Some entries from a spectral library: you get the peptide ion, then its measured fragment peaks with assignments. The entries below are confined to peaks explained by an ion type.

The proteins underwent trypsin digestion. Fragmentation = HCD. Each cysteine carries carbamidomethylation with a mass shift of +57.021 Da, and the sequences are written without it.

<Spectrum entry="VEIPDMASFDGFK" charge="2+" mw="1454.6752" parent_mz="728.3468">
<mz_array>102.056 104.053 120.081 129.102 130.087 131.081 147.113 159.076 185.092 201.124 213.087 229.118 235.108 247.075 294.181 320.124 342.203 344.127 351.202 415.162 466.230 502.196 557.748 613.295 614.291 700.331 771.364 902.407 1017.435 1096.471 1114.487 1227.564</mz_array>
<intensity_array>6.9 3.7 17.5 10.5 5.8 4.3 9.8 3.7 5.6 46.4 19.5 100.0 2.0 2.3 2.5 2.4 4.4 7.3 10.4 3.6 4.4 2.9 19.6 6.3 2.5 13.2 10.4 13.8 11.9 2.7 45.8 2.7</intensity_array>
<annotation>"E immonium" "M immonium" "F immonium" "y(1)-H2O" "y(1)-NH3" "AS-CO internal" "y(1)" "AS internal" "PD-CO internal" "a(2)" "PD internal" "b(2)" "SF internal" "DM internal" "y(2)" "FDG internal" "b(3)" "PDM internal" "y(3)" "PDMA internal" "y(4)" "PDMAS internal" "y(10)^2" "y(5)" "y(11)^2" "y(6)" "y(7)" "y(8)" "y(9)" "y(10)-H2O" "y(10)" "y(11)"</annotation>
</Spectrum>
Certainty: high, 99%

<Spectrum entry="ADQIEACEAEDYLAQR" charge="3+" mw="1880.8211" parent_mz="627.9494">
<mz_array>133.043 136.076 159.077 173.093 175.119 183.077 187.072 200.104 201.088 232.075 244.093 245.075 286.152 303.178 315.131 343.108 357.187 361.118 374.215 428.216 487.300 557.259 650.366 765.389 876.424 894.433 917.369 965.469 1094.520</mz_array>
<intensity_array>18.9 89.9 12.0 8.5 48.9 9.9 22.1 8.6 19.3 14.1 18.7 11.3 11.9 22.1 59.7 12.2 12.9 32.2 100.0 18.2 81.1 18.5 80.8 92.5 14.0 66.6 10.2 42.7 13.6</intensity_array>
<annotation>"C(cam) immonium" "Y immonium" "a(2)" "EA-CO internal" "y(1)" "EA-H2O internal" "b(2)" "AQ internal" "EA internal" "AC internal" "DQ internal" "ED internal" "y(2)-NH3" "y(2)" "b(3)" "EAC-H2O internal" "y(3)-NH3" "EAC internal" "y(3)" "b(4)" "y(4)" "b(5)" "y(5)" "y(6)" "y(7)-H2O" "y(7)" "b(8)" "y(8)" "y(9)"</annotation>
</Spectrum>
Certainty: high, 99%

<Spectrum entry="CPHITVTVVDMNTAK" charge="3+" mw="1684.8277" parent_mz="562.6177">
<mz_array>129.102 130.087 133.043 147.113 201.124 218.151 319.197 377.139 395.150 396.197 433.244 462.167 508.230 591.271 609.281 679.308 708.352 778.377 791.385 809.398 877.451 890.448</mz_array>
<intensity_array>31.4 19.6 14.1 32.5 25.8 18.3 20.0 11.7 29.6 24.6 20.9 11.8 21.5 18.3 25.0 100.0 22.0 77.0 47.1 33.6 19.9 16.0</intensity_array>
<annotation>"y(1)-H2O" "y(1)-NH3" "a(1)" "y(1)" "y(2)-NH3" "y(2)" "y(3)" "b(3)-H2O" "b(3)" "b(7)-H2O^2" "y(4)" "DMNT internal" "b(4)" "b(5)-H2O" "b(5)" "y(6)" "b(6)" "y(7)" "b(7)-H2O" "b(7)" "y(8)" "b(8)-H2O"</annotation>
</Spectrum>
Certainty: high, 99%

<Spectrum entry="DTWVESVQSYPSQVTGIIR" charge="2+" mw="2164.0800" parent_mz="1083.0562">
<mz_array>159.079 159.092 175.120 199.072 216.099 217.084 228.135 229.120 258.160 286.156 288.135 288.203 385.151 403.163 415.201 458.307 484.224 502.229 559.357 631.275 658.427 700.298 718.314 799.362 873.517 970.568 1133.641 1220.665 1330.711 1331.710 1348.730 1447.785 1534.841 1663.869</mz_array>
<intensity_array>4.3 59.0 13.0 5.3 3.1 3.1 2.4 4.4 8.5 7.7 3.5 7.5 30.0 31.8 7.4 5.1 4.5 30.6 15.2 8.4 7.4 7.6 8.1 9.5 4.5 100.0 32.0 42.3 8.5 11.8 59.8 16.3 25.9 27.0</intensity_array>
<annotation>"TG internal" "W immonium" "y(1)" "b(2)-H2O" "QS internal" "b(2)" "VQ internal" "VE internal" "WV-CO internal" "WV internal" "TW internal" "y(2)" "b(3)-H2O" "b(3)" "WVE internal" "y(4)" "b(4)-H2O" "b(4)" "y(5)" "b(5)" "y(6)" "b(6)-H2O" "b(6)" "b(7)-H2O" "y(8)" "y(9)" "y(10)" "y(11)" "y(12)-H2O" "y(12)-NH3" "y(12)" "y(13)" "y(14)" "y(15)"</annotation>
</Spectrum>
Certainty: fairly high, 90%

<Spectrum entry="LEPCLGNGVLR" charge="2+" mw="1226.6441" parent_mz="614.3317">
<mz_array>86.097 87.056 102.055 133.043 175.119 215.139 230.096 243.134 258.091 271.177 288.203 371.175 436.230 444.294 444.742 484.753 493.267 558.334 598.333 711.415 728.442 871.453 888.473 985.526</mz_array>
<intensity_array>94.0 4.7 10.3 7.9 22.6 52.4 37.2 19.5 63.5 4.0 7.0 13.4 2.8 10.1 4.7 2.9 100.0 8.7 4.4 2.9 68.8 4.7 50.3 66.1</intensity_array>
<annotation>"L/I immonium" "N immonium" "E immonium" "C(cam) immonium" "y(1)" "a(2)" "PC-CO internal" "b(2)" "PC internal" "y(2)-NH3" "y(2)" "PCL internal" "y(8)-NH3^2" "y(4)" "y(8)^2" "y(9)-NH3^2" "y(9)^2" "y(5)" "y(6)-NH3" "y(7)-NH3" "y(7)" "y(8)-NH3" "y(8)" "y(9)"</annotation>
</Spectrum>
Certainty: high, 99%